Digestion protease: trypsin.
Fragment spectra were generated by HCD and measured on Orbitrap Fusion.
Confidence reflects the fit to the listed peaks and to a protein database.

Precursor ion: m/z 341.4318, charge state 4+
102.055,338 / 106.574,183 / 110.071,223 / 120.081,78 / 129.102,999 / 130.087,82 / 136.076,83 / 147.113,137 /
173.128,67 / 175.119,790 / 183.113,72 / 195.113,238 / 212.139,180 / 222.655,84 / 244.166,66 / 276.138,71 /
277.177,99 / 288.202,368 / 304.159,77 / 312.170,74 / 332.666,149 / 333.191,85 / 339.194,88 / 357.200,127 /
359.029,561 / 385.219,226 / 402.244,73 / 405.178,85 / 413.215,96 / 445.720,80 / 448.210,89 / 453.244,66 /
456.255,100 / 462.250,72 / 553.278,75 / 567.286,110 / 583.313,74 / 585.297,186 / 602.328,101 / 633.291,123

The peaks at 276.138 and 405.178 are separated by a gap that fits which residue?
The step is 129.040; glutamate (E) has residue mass 129.043 and matches it.

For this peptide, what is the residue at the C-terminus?
R (arginine).

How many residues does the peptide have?
11 residues.

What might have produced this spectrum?
- KM(+15.99)EEVKEANIR - 99%

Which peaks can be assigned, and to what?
[(175.119, "y1"), (288.202, "y2"), (402.244, "y3"), (602.328, "y5"), (276.138, "b2"), (405.178, "b3"), (633.291, "b5"), (445.720, "b7 2+"), (385.219, "y3-NH3"), (456.255, "y4-NH3"), (585.297, "y5-NH3"), (357.200, "y6-NH3 2+"), (212.139, "b2-CH4SO"), (102.055, "Imm-E")]